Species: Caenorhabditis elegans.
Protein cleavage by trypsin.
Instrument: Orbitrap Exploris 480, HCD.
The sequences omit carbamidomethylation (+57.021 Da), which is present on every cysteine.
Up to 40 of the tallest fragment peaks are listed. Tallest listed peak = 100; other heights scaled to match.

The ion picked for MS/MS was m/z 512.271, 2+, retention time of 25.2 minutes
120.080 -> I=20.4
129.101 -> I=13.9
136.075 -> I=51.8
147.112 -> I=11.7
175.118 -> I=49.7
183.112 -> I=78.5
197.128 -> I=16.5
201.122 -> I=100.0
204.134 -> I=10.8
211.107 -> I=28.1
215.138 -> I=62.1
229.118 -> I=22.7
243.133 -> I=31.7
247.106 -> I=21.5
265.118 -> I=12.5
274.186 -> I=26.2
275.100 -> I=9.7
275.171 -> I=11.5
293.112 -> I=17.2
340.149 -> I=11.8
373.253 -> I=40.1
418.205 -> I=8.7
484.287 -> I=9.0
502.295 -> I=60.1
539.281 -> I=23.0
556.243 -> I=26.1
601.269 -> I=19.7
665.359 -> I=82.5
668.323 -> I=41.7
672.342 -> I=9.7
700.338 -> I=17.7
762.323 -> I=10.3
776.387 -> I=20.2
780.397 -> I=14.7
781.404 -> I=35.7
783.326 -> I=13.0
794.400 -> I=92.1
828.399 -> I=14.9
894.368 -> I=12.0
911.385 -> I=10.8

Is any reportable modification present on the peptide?
None to report.

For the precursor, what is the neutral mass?
Neutral mass = 2 × (m/z − 1.00728) = 1022.527 Da.

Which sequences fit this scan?
EIIEYTAGK (99%)

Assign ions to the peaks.
| m/z | ion |
|---|---|
| 129.101 | y1-H2O |
| 136.075 | immonium Y |
| 147.112 | y1 |
| 204.134 | y2 |
| 215.138 | a2 |
| 243.133 | b2 |
| 275.171 | y3 |
| 539.281 | y5 |
| 668.323 | y6 |
| 781.404 | y7 |

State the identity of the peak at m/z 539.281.
The m/z 539.281 peak is y5, meaning the last 5 residues (YTAGK), charge 1+.

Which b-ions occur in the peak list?
b2.

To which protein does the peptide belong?
Septin and tuftelin-interacting protein 1 homolog (stip-1, Q17784), residues 762 to 770.